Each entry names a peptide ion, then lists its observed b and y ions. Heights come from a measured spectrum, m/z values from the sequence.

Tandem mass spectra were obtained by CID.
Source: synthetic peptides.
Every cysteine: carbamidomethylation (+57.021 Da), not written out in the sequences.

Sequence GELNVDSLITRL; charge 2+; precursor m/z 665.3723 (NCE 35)
187.071 (2) b(2)+
288.203 (120) y(2)+
300.155 (46) b(3)+
389.251 (345) y(3)+
414.198 (47) b(4)+
458.777 (1) y(8)++
502.335 (314) y(4)+
513.267 (256) b(5)+
515.798 (10) y(9)++
572.340 (236) y(10)++
599.825 (1000) b(11)++
615.419 (81) y(5)+
628.294 (92) b(6)+
636.862 (16) y(11)++
702.451 (183) y(6)+
715.326 (28) b(7)+
817.478 (631) y(7)+
828.410 (156) b(8)+
916.546 (140) y(8)+
941.494 (161) b(9)+
1030.589 (167) y(9)+
1042.542 (76) b(10)+
1143.673 (22) y(10)+
1198.643 (10) b(11)+

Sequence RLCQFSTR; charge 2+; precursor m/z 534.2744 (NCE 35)
175.119 (691) y(1)+
255.637 (19) y(4)++
270.192 (186) b(2)+
276.167 (334) y(2)+
319.666 (99) y(5)++
353.179 (52) b(5)++
363.199 (410) y(3)+
399.682 (114) y(6)++
430.223 (570) b(3)+
447.219 (246) b(7)++
456.224 (231) y(7)++
510.267 (573) y(4)+
558.282 (608) b(4)+
638.326 (274) y(5)+
705.350 (1000) b(5)+
792.382 (825) b(6)+
798.356 (657) y(6)+
893.430 (992) b(7)+
911.440 (892) y(7)+

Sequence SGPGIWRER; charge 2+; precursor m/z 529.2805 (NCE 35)
175.119 (346) y(1)+
242.114 (31) b(3)+
299.135 (145) b(4)+
304.162 (104) y(2)+
323.675 (44) y(4)++
380.217 (35) y(5)++
408.727 (24) y(6)++
412.219 (150) b(5)+
442.225 (22) b(8)++
457.254 (824) y(7)++
460.263 (66) y(3)+
485.764 (258) y(8)++
598.298 (30) b(6)+
646.342 (289) y(4)+
754.399 (162) b(7)+
759.426 (45) y(5)+
816.448 (75) y(6)+
883.442 (1000) b(8)+
913.500 (11) y(7)+
970.522 (1) y(8)+

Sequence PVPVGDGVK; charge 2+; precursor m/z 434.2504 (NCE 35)
147.113 (2) y(1)+
197.128 (277) b(2)+
238.129 (1) y(5)++
246.181 (1) y(2)+
294.181 (1) b(3)+
303.203 (17) y(3)+
336.190 (208) y(7)++
385.724 (6) y(8)++
393.250 (3) b(4)+
418.230 (1) y(4)+
450.271 (1) b(5)+
475.251 (6) y(5)+
565.298 (11) b(6)+
574.320 (4) y(6)+
671.372 (1000) y(7)+
721.388 (3) b(8)+
770.441 (4) y(8)+

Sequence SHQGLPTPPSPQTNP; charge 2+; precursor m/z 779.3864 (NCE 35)
225.098 (3) b(2)+
230.114 (2) y(2)+
331.161 (8) y(3)+
353.157 (7) b(3)+
410.178 (8) b(4)+
458.238 (1) b(9)++
459.220 (2) y(4)+
523.262 (136) b(5)+
550.280 (1) b(11)++
556.273 (83) y(5)+
614.309 (29) b(12)++
620.315 (8) b(6)+
643.305 (6) y(6)+
664.833 (31) b(13)++
721.855 (1000) b(14)++
735.870 (2) y(14)++
740.357 (17) y(7)+
818.416 (5) b(8)+
837.410 (410) y(8)+
915.468 (8) b(9)+
938.458 (6) y(9)+
1002.500 (112) b(10)+
1035.510 (143) y(10)+
1099.553 (3) b(11)+
1148.595 (8) y(11)+
1205.616 (12) y(12)+
1227.612 (37) b(12)+
1328.659 (44) b(13)+
1333.675 (8) y(13)+
1442.702 (8) b(14)+